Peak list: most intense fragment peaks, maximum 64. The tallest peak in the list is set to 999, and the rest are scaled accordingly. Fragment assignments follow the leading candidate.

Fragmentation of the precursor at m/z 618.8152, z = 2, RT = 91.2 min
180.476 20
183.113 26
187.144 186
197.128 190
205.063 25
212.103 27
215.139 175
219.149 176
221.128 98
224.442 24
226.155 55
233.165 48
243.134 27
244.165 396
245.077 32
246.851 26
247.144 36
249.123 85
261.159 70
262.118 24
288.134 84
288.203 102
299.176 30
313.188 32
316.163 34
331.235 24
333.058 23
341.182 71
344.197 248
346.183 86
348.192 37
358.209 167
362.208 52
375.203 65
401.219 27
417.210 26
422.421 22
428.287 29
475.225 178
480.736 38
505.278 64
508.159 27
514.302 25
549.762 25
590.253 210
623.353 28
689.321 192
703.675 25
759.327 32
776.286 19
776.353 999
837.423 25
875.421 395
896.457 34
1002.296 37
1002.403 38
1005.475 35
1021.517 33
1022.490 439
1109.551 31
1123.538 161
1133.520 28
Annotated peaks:
187.14	a2
197.13	b2-H2O
215.14	b2
219.15	internal FV-CO
221.13	internal TF-CO
245.08	internal DE
247.14	internal FV
249.12	internal TF
344.20	b3-H2O
346.18	y3
348.19	internal TFV
362.21	b3
475.23	y4
590.25	y5
689.32	y6
759.33	y7-NH3
776.35	y7
875.42	y8
1022.49	y9
1123.54	y10
Peptide call: ITFVSVDENGR
Reliability: high
Close rivals: none
Modified residues: none; Chemical formula: C53H85N15O19; Monoisotopic mass: 1235.6146 Da; Precursor error: +1.0 ppm; Backbone bonds with an ion: 8 of 10; Protein's organism: Chlorobaculum tepidum; Observed mass: 1235.616 Da; Residues the ladder does not order: N9-R11

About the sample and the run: organism=Chlorobaculum tepidum TLS. Peptides were generated by digestion with trypsin. The spectra were recorded with HCD fragmentation.